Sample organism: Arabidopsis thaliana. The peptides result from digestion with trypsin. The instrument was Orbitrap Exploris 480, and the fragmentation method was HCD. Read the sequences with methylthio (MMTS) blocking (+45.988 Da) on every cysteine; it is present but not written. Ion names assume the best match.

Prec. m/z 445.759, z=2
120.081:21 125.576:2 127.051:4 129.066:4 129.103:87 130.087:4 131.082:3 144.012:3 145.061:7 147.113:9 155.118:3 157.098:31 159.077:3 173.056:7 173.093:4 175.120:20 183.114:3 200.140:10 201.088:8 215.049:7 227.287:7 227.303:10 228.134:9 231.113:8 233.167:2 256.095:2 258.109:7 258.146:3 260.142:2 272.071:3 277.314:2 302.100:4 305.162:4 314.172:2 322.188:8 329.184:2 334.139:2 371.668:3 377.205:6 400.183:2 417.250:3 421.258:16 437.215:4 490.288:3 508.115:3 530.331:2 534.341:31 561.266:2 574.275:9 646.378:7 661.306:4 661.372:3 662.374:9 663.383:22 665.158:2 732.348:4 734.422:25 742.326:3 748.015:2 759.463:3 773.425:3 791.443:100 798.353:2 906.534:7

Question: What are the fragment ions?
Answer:
y1: 175.120
y2: 322.188
y3: 421.258
y4: 534.341
y5: 663.383
y6: 734.422
y7: 791.443
b2: 157.098
b3: 228.134
y2-NH3: 305.162
y7-H2O: 773.425
a2: 129.103
a3: 200.140
internal-GA: 129.066
internal-AE-CO: 173.093
internal-AE: 201.088
internal-GAE: 258.109
internal-AEL: 314.172
F immonium: 120.081

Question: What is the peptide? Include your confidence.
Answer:
1. VGAELVFR (0.99)

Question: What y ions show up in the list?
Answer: y1, y2, y3, y4, y5, y6 and y7.

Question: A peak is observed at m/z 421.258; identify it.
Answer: mz=421.258; ion=y3; description=the last 3 residues (VFR), charge 1+